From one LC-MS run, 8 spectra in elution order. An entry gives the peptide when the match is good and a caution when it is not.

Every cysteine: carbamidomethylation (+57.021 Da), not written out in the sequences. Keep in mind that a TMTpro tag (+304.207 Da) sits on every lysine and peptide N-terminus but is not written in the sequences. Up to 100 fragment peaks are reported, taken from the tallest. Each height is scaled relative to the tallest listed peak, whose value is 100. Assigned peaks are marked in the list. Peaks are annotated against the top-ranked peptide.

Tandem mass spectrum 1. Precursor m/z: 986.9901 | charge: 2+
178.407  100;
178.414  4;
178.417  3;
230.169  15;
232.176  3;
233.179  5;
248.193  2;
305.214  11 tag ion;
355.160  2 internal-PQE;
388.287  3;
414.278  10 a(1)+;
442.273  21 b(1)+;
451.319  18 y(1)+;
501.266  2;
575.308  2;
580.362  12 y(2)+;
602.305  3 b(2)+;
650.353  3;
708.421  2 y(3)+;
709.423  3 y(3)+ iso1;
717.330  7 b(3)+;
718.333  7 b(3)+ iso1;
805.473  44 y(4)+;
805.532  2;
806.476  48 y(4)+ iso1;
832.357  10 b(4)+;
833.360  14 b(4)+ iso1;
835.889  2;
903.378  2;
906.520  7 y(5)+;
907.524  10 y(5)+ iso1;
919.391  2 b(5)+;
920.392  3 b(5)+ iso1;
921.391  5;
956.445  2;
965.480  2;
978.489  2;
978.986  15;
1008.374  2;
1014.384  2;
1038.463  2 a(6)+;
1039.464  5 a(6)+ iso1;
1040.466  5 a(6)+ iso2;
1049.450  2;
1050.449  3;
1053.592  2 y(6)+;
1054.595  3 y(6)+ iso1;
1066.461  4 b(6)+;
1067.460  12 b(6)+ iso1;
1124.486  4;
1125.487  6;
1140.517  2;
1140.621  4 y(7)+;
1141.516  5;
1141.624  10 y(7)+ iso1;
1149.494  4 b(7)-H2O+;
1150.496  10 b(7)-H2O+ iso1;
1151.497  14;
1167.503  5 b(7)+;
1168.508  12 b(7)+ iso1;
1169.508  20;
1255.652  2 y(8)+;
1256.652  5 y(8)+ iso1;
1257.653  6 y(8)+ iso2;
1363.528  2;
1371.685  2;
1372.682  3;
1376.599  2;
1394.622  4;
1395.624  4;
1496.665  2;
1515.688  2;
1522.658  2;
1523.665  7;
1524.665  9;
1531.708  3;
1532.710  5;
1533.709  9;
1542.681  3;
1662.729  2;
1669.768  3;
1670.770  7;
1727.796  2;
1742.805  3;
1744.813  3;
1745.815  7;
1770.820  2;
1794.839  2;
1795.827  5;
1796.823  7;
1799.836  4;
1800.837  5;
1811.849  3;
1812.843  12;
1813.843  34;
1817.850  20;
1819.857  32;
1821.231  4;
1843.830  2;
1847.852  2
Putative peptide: HCDDSFTPQEK selected as M+1 (99%)

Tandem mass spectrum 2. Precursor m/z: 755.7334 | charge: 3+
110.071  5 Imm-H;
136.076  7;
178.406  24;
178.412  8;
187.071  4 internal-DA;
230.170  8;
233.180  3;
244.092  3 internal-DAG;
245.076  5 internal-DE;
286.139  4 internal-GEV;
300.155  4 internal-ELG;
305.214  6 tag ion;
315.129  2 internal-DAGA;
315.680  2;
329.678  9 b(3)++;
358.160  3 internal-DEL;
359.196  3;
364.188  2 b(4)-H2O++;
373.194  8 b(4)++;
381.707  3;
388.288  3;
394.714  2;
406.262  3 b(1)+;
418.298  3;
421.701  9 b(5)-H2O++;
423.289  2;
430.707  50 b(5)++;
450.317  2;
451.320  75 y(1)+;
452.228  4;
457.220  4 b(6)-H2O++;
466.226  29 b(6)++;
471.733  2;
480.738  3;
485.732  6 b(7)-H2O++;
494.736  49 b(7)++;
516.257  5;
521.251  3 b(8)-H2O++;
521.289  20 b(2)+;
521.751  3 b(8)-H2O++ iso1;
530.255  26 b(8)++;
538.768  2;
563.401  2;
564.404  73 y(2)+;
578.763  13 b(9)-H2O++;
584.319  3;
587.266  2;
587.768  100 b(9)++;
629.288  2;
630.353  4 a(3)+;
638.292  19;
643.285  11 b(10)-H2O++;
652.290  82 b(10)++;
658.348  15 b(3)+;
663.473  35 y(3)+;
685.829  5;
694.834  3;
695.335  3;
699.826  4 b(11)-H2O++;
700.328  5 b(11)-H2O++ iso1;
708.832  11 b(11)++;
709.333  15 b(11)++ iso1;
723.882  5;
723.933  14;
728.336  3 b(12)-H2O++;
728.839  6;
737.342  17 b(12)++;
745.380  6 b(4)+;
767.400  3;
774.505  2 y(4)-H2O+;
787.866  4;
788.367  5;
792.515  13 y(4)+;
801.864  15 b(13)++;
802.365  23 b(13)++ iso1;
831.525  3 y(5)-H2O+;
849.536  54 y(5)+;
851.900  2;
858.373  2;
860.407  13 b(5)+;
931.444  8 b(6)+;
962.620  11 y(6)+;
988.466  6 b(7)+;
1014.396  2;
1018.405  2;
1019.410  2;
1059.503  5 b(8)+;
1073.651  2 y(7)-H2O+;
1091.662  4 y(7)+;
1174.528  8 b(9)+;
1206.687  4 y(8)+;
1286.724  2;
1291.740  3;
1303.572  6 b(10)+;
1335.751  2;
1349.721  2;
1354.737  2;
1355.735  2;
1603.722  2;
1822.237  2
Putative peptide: TDHSDAGADELGEVIK (99%)

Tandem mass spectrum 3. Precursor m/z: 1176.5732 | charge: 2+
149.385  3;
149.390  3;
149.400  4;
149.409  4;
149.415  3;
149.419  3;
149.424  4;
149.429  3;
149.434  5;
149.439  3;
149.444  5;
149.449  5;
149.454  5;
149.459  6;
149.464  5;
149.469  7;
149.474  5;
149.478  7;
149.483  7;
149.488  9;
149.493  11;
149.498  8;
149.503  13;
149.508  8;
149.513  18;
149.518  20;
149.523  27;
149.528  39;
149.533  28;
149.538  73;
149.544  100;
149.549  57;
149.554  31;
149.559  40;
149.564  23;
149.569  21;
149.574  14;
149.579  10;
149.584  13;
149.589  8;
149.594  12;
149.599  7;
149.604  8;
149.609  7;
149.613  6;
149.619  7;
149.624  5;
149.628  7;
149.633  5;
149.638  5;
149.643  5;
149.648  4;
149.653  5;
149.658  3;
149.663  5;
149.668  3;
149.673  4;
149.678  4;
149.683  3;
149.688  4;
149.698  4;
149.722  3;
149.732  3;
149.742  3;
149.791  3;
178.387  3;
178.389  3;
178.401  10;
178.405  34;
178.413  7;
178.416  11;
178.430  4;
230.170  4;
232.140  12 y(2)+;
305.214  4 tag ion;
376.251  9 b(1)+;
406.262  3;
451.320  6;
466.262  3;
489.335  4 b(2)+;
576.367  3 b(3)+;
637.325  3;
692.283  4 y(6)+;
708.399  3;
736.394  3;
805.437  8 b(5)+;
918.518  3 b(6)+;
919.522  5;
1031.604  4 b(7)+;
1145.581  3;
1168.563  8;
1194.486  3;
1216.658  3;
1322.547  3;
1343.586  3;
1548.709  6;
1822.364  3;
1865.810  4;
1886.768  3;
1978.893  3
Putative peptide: ALSNDLLQNCQVSEEDGR (50%) / something else (50%)

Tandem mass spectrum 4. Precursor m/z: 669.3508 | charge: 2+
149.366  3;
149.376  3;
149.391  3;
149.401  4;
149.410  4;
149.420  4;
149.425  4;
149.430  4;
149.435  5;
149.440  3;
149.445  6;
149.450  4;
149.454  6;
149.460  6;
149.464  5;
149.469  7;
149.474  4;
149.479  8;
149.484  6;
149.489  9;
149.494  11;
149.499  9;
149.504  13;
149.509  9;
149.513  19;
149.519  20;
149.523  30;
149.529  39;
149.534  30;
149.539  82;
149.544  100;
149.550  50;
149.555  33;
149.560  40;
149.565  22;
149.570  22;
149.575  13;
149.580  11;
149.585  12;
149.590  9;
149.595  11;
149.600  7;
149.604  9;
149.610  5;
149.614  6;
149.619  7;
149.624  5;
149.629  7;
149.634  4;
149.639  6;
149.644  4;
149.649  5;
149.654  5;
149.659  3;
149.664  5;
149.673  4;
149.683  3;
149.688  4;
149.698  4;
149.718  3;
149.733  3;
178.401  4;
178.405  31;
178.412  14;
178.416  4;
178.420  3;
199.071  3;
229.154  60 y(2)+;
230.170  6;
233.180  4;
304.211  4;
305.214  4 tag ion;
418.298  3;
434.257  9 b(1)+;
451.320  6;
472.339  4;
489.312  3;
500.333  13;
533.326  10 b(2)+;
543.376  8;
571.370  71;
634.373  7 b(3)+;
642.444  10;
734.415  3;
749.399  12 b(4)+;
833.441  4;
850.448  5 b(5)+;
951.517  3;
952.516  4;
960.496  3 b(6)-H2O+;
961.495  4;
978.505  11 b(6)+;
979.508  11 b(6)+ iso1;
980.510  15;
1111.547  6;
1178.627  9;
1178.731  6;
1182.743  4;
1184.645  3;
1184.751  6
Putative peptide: EVTDTQMPL (70%) / something else (30%)

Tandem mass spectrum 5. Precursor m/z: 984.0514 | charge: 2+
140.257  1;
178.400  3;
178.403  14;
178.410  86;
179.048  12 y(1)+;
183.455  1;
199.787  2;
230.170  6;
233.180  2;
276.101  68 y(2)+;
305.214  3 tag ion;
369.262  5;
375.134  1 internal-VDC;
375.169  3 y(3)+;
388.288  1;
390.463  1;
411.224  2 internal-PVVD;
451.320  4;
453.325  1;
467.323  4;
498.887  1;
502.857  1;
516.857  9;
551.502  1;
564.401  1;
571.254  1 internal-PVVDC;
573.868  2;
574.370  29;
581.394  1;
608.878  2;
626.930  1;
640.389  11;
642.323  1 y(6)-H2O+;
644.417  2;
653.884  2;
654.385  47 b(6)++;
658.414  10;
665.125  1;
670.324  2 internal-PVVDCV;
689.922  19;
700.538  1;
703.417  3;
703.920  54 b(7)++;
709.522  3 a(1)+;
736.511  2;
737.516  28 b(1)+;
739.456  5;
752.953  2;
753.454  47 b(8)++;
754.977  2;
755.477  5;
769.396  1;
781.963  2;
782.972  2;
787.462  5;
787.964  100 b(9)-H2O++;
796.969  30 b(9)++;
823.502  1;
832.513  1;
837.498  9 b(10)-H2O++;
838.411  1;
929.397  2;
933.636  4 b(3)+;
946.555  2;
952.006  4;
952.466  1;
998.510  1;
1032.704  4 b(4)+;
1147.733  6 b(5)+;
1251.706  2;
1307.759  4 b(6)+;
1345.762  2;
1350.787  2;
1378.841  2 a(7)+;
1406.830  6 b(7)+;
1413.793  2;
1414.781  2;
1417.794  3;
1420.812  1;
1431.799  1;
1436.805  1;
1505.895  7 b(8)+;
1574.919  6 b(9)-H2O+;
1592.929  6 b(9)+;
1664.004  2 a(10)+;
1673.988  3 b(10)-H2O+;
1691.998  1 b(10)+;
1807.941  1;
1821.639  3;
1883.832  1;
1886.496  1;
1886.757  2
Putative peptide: KPVVDCVVSVPC (99%)

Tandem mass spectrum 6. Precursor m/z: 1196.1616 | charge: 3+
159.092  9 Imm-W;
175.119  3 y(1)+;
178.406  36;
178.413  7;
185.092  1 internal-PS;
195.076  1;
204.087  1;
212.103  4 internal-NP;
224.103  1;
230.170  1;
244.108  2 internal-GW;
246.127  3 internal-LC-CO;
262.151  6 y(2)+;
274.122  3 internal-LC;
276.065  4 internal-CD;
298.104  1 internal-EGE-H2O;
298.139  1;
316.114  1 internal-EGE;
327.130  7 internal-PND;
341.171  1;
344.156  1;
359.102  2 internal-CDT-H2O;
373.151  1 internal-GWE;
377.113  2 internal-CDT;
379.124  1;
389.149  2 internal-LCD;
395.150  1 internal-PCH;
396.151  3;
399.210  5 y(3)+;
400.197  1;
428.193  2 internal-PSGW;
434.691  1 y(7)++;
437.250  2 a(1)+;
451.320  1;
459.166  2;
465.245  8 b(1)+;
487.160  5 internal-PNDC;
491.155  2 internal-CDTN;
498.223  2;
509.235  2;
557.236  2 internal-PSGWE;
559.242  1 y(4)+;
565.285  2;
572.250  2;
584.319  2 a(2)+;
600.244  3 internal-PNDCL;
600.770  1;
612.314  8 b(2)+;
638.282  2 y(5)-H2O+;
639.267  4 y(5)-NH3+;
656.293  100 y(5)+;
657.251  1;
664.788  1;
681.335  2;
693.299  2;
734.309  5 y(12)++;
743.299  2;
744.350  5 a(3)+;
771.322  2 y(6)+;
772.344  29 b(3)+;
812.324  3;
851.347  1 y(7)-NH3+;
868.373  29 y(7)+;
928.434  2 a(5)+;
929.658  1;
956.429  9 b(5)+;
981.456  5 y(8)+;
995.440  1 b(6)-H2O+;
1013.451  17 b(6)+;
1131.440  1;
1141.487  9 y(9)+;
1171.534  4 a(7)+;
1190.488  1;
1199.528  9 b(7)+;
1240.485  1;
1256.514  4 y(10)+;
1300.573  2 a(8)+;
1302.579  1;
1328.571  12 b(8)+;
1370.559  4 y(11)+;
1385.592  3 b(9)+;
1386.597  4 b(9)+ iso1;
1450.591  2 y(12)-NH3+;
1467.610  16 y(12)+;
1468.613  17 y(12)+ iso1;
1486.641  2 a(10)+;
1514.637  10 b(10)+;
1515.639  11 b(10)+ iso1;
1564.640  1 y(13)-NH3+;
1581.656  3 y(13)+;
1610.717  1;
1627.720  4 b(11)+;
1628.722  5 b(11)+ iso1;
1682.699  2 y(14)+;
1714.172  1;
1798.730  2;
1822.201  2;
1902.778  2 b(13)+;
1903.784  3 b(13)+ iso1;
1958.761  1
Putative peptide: CFCPSGWEGELCDTNPNDCLPDPCHSR selected as M+2 (95%)

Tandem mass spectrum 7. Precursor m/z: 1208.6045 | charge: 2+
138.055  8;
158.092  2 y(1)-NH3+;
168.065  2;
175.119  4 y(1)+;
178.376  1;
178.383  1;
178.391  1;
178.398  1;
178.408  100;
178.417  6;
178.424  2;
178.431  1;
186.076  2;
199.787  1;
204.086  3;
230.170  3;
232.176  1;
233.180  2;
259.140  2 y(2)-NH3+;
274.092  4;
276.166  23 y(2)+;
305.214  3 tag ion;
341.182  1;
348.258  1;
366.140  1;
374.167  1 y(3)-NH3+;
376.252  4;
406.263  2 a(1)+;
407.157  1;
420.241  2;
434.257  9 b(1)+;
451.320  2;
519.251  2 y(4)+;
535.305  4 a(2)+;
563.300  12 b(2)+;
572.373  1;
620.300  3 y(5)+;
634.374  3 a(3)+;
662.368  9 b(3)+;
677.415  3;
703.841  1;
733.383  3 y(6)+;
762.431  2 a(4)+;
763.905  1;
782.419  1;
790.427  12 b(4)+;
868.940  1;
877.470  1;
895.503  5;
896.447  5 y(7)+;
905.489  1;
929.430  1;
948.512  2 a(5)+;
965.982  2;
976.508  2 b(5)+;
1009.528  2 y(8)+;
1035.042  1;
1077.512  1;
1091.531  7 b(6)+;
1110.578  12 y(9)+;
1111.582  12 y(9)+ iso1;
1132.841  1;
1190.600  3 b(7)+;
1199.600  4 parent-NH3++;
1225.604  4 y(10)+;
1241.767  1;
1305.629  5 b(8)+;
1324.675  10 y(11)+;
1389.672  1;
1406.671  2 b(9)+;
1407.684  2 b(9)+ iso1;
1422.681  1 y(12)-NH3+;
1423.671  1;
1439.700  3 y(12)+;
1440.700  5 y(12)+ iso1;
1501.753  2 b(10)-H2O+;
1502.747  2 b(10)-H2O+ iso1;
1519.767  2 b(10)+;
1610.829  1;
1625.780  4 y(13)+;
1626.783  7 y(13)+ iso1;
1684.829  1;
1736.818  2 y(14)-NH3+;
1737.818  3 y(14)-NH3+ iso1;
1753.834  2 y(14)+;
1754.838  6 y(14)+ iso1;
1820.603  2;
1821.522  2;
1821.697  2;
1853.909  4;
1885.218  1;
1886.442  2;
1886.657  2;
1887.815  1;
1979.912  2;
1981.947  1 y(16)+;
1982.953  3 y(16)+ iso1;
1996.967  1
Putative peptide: EEVQWDVDTIYLTQDTR selected as M+1 (99%)

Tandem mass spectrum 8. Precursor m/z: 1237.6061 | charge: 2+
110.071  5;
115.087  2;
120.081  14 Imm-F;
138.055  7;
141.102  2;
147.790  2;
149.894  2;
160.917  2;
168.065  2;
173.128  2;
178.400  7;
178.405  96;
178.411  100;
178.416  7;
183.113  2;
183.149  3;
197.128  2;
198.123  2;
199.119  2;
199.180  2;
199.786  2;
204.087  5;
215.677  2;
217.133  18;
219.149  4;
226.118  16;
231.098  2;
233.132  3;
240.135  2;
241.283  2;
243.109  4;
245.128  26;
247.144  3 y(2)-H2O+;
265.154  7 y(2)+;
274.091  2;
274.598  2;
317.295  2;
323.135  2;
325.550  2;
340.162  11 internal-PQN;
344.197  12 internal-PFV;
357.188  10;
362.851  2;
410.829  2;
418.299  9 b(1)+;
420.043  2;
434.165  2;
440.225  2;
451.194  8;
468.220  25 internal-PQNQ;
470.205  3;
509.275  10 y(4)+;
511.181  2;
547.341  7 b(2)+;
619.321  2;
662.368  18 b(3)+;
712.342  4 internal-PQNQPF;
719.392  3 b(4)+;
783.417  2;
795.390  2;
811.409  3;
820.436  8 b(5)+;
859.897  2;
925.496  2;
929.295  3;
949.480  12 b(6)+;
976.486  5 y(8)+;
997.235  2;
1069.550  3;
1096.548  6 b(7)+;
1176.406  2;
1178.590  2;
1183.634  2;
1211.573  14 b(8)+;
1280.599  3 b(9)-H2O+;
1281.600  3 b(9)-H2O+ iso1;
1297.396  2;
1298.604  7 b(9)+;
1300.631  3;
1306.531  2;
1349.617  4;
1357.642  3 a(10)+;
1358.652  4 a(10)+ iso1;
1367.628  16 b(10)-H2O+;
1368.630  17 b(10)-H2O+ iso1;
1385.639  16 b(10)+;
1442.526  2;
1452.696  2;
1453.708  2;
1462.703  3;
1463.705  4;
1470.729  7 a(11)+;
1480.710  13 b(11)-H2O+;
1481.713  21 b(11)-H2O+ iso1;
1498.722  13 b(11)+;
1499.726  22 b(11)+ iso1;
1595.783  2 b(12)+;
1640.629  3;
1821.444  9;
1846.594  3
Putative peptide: LEDGTEFDSSLPQNQPFVF (99%)

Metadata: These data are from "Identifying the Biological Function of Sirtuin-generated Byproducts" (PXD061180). Organism(s): Homo sapiens. HCT116 NP-40 lysates treated 30 min with 1 mM metabolite or water, heated 48-58 °C, soluble fraction pooled, SP3 trypsin/LysC digestion, TMTpro labelling, basic RP fractionation (12 fractions), nanoLC-MS/MS on Orbitrap Fusion Lumos, HCD MS2. The sample: strain: HCT116; material: cell lysate; extract: soluble fraction after 48-58 °C heat gradient; multiplexed treatments: water control, O-acetyl-ADP-ribose, ADP-ribose, nicotinamide, NAD, AMP (1 mM each). Enzyme: trypsin. Acquisition: HCD on Orbitrap Fusion Lumos.